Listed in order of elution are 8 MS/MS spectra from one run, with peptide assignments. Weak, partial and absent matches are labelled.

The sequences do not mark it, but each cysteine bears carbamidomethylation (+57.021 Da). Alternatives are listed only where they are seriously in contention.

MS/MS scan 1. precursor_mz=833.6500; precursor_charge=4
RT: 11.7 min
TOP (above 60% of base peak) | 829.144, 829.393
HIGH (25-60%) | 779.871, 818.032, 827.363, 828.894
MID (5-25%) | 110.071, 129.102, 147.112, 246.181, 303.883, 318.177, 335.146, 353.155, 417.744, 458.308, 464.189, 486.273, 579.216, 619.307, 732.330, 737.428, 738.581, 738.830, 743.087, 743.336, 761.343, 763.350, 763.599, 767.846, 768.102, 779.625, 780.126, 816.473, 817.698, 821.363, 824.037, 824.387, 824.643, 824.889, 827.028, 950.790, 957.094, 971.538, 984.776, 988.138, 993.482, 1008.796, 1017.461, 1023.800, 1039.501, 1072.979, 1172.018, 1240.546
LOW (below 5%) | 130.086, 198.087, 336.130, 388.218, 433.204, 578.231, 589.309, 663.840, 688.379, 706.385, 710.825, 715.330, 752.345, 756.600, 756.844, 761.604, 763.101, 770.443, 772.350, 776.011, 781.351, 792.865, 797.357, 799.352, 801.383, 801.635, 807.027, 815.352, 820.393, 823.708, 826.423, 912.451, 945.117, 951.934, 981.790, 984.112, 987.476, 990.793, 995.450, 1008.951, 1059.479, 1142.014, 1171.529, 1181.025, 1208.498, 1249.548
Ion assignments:
- 829.39: precursor-NH3++++ iso1
- 829.14: precursor-NH3++++
- 828.89: precursor-H2O++++
- 779.87: y28++++ iso1
- 110.07: H immonium
- 780.13: y28++++ iso2
- 246.18: y2
- 417.74: y8++
- 779.63: y28++++
- 129.10: y1-H2O
- 971.54: y9
- 950.79: y26+++
- 486.27: y9++
- 147.11: y1
- 737.43: y7
- 1240.55: b22-NH3++
- 816.47: y8-H2O
- 353.16: b3
- 1172.02: b21-NH3++
- 993.48: y27+++
- 335.15: b3-H2O
- 464.19: b4-NH3
- 579.22: b5-NH3
- 912.45: y25+++
- 801.38: y29++++
- 198.09: b2-H2O
- 336.13: b3-NH3
- 826.42: y23+++
- 1059.48: b19-H2O++
- 130.09: y1-NH3
- 578.23: b5-H2O
- 663.84: y12++
- 589.31: y11-H2O++
- 801.64: y29++++ iso1
Suggested sequence: QSHQDEETGHGQRGSIKEMSHHPPGHTVVK at M+1 (0.90)
Mods: none | Formula: C138H216N48O47S | Explained intensity: 52% | Order not fixed by the main ion series: T8-E18, M19-H21, P24-V28

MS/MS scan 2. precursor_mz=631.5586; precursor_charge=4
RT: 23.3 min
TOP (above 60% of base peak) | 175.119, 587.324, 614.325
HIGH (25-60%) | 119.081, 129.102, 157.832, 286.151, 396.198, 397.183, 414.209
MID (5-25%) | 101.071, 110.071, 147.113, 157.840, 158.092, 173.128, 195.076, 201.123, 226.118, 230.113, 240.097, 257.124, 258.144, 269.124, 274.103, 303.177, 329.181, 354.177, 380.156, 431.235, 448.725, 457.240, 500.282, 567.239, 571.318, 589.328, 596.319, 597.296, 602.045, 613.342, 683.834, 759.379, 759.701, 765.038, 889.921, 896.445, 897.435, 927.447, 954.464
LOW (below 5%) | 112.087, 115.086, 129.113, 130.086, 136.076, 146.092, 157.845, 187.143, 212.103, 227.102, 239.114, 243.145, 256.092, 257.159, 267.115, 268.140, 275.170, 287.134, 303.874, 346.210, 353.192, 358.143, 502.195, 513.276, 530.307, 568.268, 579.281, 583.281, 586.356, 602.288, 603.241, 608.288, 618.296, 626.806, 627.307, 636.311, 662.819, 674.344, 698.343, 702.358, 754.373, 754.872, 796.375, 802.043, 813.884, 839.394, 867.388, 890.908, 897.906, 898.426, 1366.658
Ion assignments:
- 129.10: y1-H2O
- 110.07: H immonium
- 230.11: b2
- 759.38: y7
- 500.28: y4
- 683.83: y12++
- 765.04: y21+++
- 101.07: Q immonium
- 354.18: internal PQQ
- 896.45: y8
- 571.32: y5
- 258.14: y2-NH3
- 889.92: y16++
- 147.11: y1
- 448.73: y8++
- 274.10: internal GTD
- 269.12: b3-H2O
- 275.17: y2
- 358.14: internal PEM
- 212.10: b2-H2O
- 627.31: b12++
- 839.39: y15++
- 256.09: internal GTD-H2O
- 813.88: b15++
- 618.30: b12-H2O++
- 702.36: y6
- 1366.66: y12
- 257.16: y2-H2O
- 130.09: y1-NH3
- 636.31: y17+++
- 626.81: precursor-H2O++++
- 608.29: internal PEMLH
- 287.13: b3
Suggested sequence: TQGTDLKTSSHPEMLHGMAPQQK at M+1 (0.99)
Mods: none | Formula: C105H172N32O36S2 | Explained intensity: 25% | Order not fixed by the main ion series: T1-Q2, T4-L6, S9-H11, E13-L15, P20-Q21

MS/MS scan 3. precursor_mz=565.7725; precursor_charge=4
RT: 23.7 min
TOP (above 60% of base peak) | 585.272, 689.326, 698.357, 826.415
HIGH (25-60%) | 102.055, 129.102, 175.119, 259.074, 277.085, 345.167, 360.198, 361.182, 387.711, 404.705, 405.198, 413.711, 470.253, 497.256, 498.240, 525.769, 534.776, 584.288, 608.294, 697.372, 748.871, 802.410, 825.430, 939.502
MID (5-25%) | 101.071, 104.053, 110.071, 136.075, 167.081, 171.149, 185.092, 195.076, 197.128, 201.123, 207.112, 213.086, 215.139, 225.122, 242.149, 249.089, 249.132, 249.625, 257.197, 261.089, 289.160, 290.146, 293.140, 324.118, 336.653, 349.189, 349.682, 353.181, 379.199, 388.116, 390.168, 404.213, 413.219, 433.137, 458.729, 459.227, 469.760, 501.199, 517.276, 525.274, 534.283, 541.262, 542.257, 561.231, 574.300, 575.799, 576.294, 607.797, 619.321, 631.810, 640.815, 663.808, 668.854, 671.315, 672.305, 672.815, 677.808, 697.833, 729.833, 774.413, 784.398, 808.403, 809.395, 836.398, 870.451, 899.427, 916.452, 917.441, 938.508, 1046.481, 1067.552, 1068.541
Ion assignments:
- 826.42: y7
- 585.27: y5
- 689.33: b6
- 698.36: y6
- 129.10: b2++
- 175.12: y1
- 404.71: y7-H2O++
- 498.24: y4
- 802.41: b7
- 534.78: y9++
- 525.77: y9-H2O++
- 470.25: y8++
- 361.18: y3
- 259.07: internal EM[Oxidation]-H2O
- 277.09: internal EM[Oxidation]
- 608.29: y10++
- 413.71: y7++
- 939.50: y8
- 102.06: E immonium
- 405.20: y7-NH3++
- 345.17: b6++
- 576.29: y10-CH4SO++
- 916.45: b8
- 663.81: y11-H2O++
- 671.32: b6-H2O
- 110.07: H immonium
- 1068.54: y9
- 257.20: b2
- 672.31: b6-NH3
- 242.15: internal IQ
- 729.83: y12++
- 104.05: M immonium
- 101.07: Q immonium
- 336.65: b6-NH3++
- 390.17: internal M[Oxidation]EI
- 809.40: y7-NH3
- 290.15: y2
- 201.12: internal LS
- 249.63: y4++
- 640.82: y11-CH4SO++
- 249.09: internal EM[Oxidation]-CO
- 808.40: y7-H2O
- 433.14: internal MEGD
- 517.28: b4
- 697.83: y12-CH4SO++
- 899.43: b8-NH3
- 261.09: internal ME
- 672.82: y11++
- 293.14: y5++
- 458.73: b8++
- 574.30: b5
- 349.68: y6++
- 774.41: a7
- 784.40: b7-H2O
Suggested sequence: KKMEGDLNEM[Oxidation]EIQLSHAN[Deamidated]R (0.90)
Mods: oxidation on M10 and deamidation on N18 | Formula: C92H154N28O34S2 | Explained intensity: 64% | Order not fixed by the main ion series: M3-E4

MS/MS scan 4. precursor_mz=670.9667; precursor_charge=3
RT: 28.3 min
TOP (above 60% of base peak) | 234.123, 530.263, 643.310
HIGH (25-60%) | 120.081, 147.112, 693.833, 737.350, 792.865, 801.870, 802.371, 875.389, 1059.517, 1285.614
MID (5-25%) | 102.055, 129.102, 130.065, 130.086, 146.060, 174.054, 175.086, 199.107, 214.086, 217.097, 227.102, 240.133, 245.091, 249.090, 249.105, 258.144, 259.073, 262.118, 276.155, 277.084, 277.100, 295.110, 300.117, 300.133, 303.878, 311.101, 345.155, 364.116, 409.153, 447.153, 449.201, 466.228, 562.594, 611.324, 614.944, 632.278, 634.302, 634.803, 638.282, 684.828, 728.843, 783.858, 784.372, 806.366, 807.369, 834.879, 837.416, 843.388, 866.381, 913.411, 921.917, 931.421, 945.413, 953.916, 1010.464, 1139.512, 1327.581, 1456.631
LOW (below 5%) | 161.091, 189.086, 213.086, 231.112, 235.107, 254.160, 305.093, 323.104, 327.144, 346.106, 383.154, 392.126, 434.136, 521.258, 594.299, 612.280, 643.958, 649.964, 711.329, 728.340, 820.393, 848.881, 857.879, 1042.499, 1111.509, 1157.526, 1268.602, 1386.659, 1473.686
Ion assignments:
- 234.12: a2
- 643.31: y10++
- 530.26: y8++
- 802.37: y13++ iso1
- 120.08: F immonium
- 801.87: y13++
- 1285.61: y10
- 1059.52: y8
- 737.35: y12++
- 147.11: y1
- 875.39: y14++
- 693.83: y11++
- 792.87: y13-H2O++
- 843.39: y14-CH4SO++
- 129.10: y1-H2O
- 277.08: internal M[Oxidation]E
- 130.09: y1-NH3
- 262.12: b2
- 227.10: internal PE
- 409.15: b3
- 276.16: y2
- 258.14: y2-H2O
- 249.09: internal M[Oxidation]E-CO
- 784.37: internal PRPNEW[Trp->Kynurenin]
- 345.16: b3-CH4SO
- 449.20: y3-NH3
- 199.11: internal TP
- 806.37: y6
- 295.11: internal FM[Oxidation]
- 466.23: y3
- 245.09: b2-NH3
- 866.38: y14-H2O++
- 259.07: internal M[Oxidation]E-H2O
- 634.80: y10-NH3++
- 728.84: y12-NH3++
- 102.06: E immonium
- 634.30: y10-H2O++
- 364.12: internal M[Oxidation]ES
- 684.83: y11-H2O++
- 392.13: b3-NH3
- 1386.66: y11
- 1473.69: y12
- 161.09: internal ST-CO
- 1042.50: y8-NH3
- 346.11: internal M[Oxidation]ES-H2O
- 254.16: internal PR
- 521.26: y8-H2O++
- 594.30: internal PRPNE
- 728.34: y12-H2O++
- 189.09: internal ST
Suggested sequence: NFM[Oxidation]ESTPEPRPNEW[Trp->Kynurenin]EK (0.90)
Mods: oxidation on M3 and oxidation to kynurenine on W14 | Formula: C86H127N23O31S | Explained intensity: 74% | Order not fixed by the main ion series: N1-F2, P7-E8, P9-R10, P11-E13

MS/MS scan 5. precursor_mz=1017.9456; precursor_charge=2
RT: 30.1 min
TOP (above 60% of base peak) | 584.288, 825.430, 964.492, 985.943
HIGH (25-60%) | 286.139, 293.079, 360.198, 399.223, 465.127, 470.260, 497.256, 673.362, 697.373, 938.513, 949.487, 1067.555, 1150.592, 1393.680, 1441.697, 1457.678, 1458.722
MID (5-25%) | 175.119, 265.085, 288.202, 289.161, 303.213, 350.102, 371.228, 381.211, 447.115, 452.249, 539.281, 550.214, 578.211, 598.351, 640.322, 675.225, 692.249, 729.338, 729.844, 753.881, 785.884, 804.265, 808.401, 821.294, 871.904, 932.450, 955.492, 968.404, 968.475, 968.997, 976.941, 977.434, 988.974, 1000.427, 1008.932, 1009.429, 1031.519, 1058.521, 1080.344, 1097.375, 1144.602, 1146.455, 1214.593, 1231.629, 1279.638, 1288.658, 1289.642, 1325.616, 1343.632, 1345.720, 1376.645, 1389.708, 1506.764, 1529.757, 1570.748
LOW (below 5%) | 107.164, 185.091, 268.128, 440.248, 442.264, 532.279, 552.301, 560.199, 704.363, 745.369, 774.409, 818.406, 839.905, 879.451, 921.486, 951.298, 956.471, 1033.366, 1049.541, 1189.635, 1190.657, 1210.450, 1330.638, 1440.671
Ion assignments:
- 584.29: y5
- 825.43: y7
- 985.94: precursor-CH4SO++
- 465.13: b4
- 697.37: y6
- 497.26: y4
- 938.51: y8
- 360.20: y3
- 1067.56: y9
- 286.14: internal GDL
- 1150.59: y10-CH4SO
- 293.08: b2
- 1457.68: y12
- 1393.68: y12-CH4SO
- 1009.43: precursor-NH3++
- 175.12: y1
- 1214.59: y10
- 1279.64: y11-CH4SO
- 1343.63: y11
- 821.29: b7
- 289.16: y2
- 1008.93: precursor-H2O++
- 265.09: a2
- 808.40: y7-NH3
- 871.90: y15++
- 578.21: b5
- 785.88: y13++
- 350.10: b3
- 550.21: a5
- 1097.38: b9
- 804.27: b7-NH3
- 753.88: y13-CH4SO++
- 729.84: y12++ iso1
- 692.25: b6
- 1325.62: y11-H2O
- 1080.34: b9-NH3
- 729.34: y12++
- 1570.75: y13
- 447.12: b4-H2O
- 1506.76: y13-CH4SO
- 1146.46: b10-CH4SO
- 675.23: b6-NH3
- 951.30: b8-NH3
- 560.20: b5-H2O
- 921.49: y8-NH3
- 1210.45: b10
- 839.91: y15-CH4SO++
- 1049.54: y9-H2O
- 442.26: internal IQLS
Suggested sequence: M[Dioxidation]EGDLNEM[Oxidation]EIQLSHANR (0.85)
Mods: dioxidation on M1 and oxidation on M8 | Formula: C80H131N25O33S2 | Explained intensity: 58% | Order not fixed by the main ion series: M1-E2

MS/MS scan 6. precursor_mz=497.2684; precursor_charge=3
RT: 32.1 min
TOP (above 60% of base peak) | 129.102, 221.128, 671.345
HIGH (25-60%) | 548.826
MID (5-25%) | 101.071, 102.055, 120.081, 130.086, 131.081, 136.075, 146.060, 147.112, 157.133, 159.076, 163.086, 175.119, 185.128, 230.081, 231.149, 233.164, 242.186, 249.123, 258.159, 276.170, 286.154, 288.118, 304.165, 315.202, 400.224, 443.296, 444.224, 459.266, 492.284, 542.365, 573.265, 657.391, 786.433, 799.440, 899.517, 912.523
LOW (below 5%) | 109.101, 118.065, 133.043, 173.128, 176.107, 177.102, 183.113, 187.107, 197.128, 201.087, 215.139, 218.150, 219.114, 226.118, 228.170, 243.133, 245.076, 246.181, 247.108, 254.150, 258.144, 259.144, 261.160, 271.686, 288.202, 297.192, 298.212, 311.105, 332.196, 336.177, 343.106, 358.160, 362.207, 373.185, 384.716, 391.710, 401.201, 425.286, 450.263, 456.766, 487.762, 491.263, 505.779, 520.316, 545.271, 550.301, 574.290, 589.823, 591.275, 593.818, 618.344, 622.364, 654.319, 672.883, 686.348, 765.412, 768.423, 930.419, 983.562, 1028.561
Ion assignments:
- 129.10: y1-H2O
- 315.20: y3
- 573.27: b5-H2O
- 786.43: y7
- 276.17: a2
- 147.11: y1
- 288.12: internal SAE
- 657.39: y6
- 102.06: E immonium
- 899.52: y8
- 130.09: y1-NH3
- 443.30: y4
- 542.37: y5
- 304.17: b2
- 163.09: a1
- 286.15: b2-H2O
- 444.22: b4-H2O
- 768.42: y7-H2O
- 686.35: b6-H2O
- 297.19: y3-H2O
- 591.28: b5
- 401.20: internal LSAE
- 593.82: y11++
- 1028.56: y9
- 505.78: y9-H2O++
- 271.69: y5++
- 218.15: y2
- 930.42: b8-H2O
- 384.72: y7-H2O++
- 550.30: y10++
- 450.26: y8++
- 373.19: b3-H2O
- 491.26: precursor-H2O+++
- 358.16: internal IED
- 425.29: y4-H2O
Suggested sequence: W[Trp->Kynurenin]LSAEIEDVKPAK (0.90)
Mods: oxidation to kynurenine on W1 | Formula: C67H108N16O22 | Explained intensity: 35% | Order not fixed by the main ion series: W1-L2

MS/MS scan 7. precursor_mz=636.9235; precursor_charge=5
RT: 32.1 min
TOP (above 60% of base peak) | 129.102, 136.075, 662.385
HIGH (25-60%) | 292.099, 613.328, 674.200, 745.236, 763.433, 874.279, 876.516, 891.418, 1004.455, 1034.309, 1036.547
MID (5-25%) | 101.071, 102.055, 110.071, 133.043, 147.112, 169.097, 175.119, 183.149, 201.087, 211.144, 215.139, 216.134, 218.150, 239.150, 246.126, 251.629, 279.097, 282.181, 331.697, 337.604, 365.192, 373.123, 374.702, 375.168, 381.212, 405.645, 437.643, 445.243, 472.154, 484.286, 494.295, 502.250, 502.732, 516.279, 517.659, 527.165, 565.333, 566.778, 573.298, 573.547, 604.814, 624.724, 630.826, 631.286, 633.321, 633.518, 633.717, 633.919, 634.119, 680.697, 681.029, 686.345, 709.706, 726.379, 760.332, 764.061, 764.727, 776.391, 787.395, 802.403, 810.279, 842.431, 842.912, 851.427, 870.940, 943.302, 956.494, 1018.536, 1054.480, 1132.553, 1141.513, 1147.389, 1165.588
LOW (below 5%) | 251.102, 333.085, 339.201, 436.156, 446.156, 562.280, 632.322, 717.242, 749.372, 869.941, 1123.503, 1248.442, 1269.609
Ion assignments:
- 136.08: Y immonium
- 891.42: b7
- 613.33: b5
- 1004.46: y7
- 956.49: y15++
- 633.92: precursor-NH3^5 iso2
- 1141.51: b9
- 787.40: y12++
- 633.52: precursor-NH3^5
- 633.72: precursor-NH3^5 iso1
- 102.06: E immonium
- 484.29: b4
- 851.43: y13++
- 502.73: y7++
- 1054.48: b8
- 776.39: b6
- 842.91: y13-NH3++
- 502.25: y3
- 175.12: y1
- 110.07: H immonium
- 802.40: y19+++
- 101.07: Q immonium
- 760.33: y5
- 566.78: y8++
- 681.03: y16+++ iso1
- 764.06: y18+++
- 239.15: b2-NH3
- 633.32: precursor-H2O^5
- 365.19: y2
- 709.71: y17+++
- 251.63: y3++
- 1132.55: y8
- 686.35: y10-NH3++
- 634.12: precursor-NH3^5 iso3
- 726.38: b18+++
- 680.70: y16+++
- 630.83: y9++
- 1269.61: b10
- 1123.50: b9-H2O
- 339.20: internal PIQ
Suggested sequence: VRIDEYDYSKPIQGQQKKPFEEHW[Trp->Kynurenin]R (0.90)
Mods: oxidation to kynurenine on W24 | Formula: C143H214N40O43 | Explained intensity: 37% | Order not fixed by the main ion series: V1-D4, P11-I12, G14-Q16, P19-F20

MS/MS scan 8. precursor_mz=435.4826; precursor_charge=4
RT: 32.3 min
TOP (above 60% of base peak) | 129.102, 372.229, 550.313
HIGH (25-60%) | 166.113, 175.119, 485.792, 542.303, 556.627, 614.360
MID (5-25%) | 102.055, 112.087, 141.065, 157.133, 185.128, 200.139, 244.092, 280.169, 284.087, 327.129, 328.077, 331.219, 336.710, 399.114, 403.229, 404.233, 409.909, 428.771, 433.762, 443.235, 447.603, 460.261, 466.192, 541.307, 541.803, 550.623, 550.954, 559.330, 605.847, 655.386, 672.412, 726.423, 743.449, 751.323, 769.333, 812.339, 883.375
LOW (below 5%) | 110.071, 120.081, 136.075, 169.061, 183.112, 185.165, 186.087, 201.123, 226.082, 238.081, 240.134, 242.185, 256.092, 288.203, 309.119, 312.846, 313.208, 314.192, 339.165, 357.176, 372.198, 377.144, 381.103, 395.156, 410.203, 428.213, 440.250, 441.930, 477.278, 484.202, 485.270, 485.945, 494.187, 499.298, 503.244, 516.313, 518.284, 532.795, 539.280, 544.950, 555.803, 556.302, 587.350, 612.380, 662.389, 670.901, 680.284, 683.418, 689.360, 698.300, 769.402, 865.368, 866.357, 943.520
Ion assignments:
- 550.31: y9++
- 372.23: y6++
- 614.36: y10++
- 556.63: y14+++
- 175.12: y1
- 485.79: y8++
- 542.30: y4-NH3
- 166.11: y2++
- 336.71: y5++
- 541.80: y9-NH3++
- 428.77: y7++
- 541.31: y9-H2O++
- 447.60: y11+++
- 331.22: y2
- 409.91: y10+++
- 605.85: y10-NH3++
- 399.11: b4
- 559.33: y4
- 157.13: internal IA-CO
- 284.09: b3
- 726.42: y6-NH3
- 280.17: y4++
- 655.39: y5-NH3
- 883.38: b8
- 460.26: y3
- 769.33: b7
- 443.24: y3-NH3
- 141.07: a2
- 743.45: y6
- 244.09: internal EN
- 672.41: y5
- 102.06: E immonium
- 328.08: internal N[Ammonia-loss]DD
- 185.13: internal IA
- 112.09: R-NH3 immonium
- 751.32: b7-H2O
- 670.90: y11++
- 256.09: a3
- 477.28: y8-NH3++
- 381.10: b4-H2O
- 242.19: internal LK
- 169.06: b2
- 357.18: internal ENI
- 866.36: b8-NH3
- 485.95: y12+++
- 314.19: y2-NH3
- 226.08: internal EN-H2O
- 313.21: y2-H2O
- 428.21: internal ENIA
- 485.27: internal LKEN
- 494.19: b5-H2O
- 865.37: b8-H2O
- 339.17: internal ENI-H2O
- 662.39: y11-NH3++
Suggested sequence: AN[Ammonia-loss]DDLKENIAIVERR (0.60)

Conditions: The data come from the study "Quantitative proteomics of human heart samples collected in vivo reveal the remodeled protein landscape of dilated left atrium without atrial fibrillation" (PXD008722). The sample comes from Homo sapiens. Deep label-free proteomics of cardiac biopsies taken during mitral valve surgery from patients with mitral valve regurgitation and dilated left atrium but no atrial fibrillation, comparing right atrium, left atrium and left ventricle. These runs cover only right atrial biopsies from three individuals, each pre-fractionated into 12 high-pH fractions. Sample details: material: right atrium biopsy; clinical group: mitral valve regurgitation; fraction: 12. Digestion enzyme: trypsin. Setup: Q Exactive, HCD.